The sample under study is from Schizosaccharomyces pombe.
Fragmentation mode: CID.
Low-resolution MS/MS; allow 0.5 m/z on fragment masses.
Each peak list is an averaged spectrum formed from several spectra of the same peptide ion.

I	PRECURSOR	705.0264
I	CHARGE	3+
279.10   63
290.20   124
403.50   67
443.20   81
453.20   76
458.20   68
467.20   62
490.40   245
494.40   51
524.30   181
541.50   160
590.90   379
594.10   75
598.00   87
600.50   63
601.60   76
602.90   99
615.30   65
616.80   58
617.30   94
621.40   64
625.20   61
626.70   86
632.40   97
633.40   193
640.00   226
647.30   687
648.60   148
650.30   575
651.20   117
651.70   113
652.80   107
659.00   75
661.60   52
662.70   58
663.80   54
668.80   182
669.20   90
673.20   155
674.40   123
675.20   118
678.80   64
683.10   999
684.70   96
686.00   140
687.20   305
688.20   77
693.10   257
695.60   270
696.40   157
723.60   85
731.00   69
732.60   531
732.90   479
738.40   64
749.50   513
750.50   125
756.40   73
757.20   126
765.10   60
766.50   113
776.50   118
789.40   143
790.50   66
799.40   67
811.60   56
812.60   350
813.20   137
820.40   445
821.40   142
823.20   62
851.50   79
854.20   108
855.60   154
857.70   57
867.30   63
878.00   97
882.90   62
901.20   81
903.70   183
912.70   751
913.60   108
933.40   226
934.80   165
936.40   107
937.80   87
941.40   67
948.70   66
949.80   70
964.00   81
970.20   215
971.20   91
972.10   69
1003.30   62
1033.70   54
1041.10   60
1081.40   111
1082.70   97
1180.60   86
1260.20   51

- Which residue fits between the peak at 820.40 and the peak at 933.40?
  The interval measures 113.00 and matches leucine or isoleucine (L/I), residue mass 113.08.

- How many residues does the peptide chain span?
  Number of residues: 19.

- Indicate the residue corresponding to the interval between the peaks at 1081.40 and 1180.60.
  Difference 99.20, in line with valine (V) (residue mass 99.07).

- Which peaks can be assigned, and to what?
  290.20 (y2); 490.40 (y4); 541.50 (b10²⁺); 590.90 (b11²⁺); 632.40 (y5-H2O); 633.40 (y5-NH3); 647.30 (b12²⁺); 648.60 (y17³⁺); 650.30 (y5); 651.20 (y5 M+1); 683.10 (y12²⁺ or b13²⁺); 723.60 (b14-H2O²⁺); 732.60 (b14²⁺); 749.50 (y6 or b7); 812.60 (b15²⁺); 820.40 (y7); 821.40 (y7 M+1); 903.70 (b17-H2O²⁺); 912.70 (b17²⁺); 933.40 (y8); 970.20 (b18²⁺); 1081.40 (b10); 1180.60 (b11)

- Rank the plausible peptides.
  VAWAHPSFGQVLAVC[+57.0215]SLDR [secure]

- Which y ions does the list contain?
  y2, y4, y5, y7, y8 and y17.

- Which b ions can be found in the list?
  b10, b11, b12, b14, b15, b17 and b18.

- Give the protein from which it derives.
  Nucleoporin seh1 (seh1, Q10099), residues 66 to 84.

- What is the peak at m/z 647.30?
  The peak at m/z 647.30 comes from b12²⁺, that is, the first 12 residues (VAWAHPSFGQVL), charge 2+.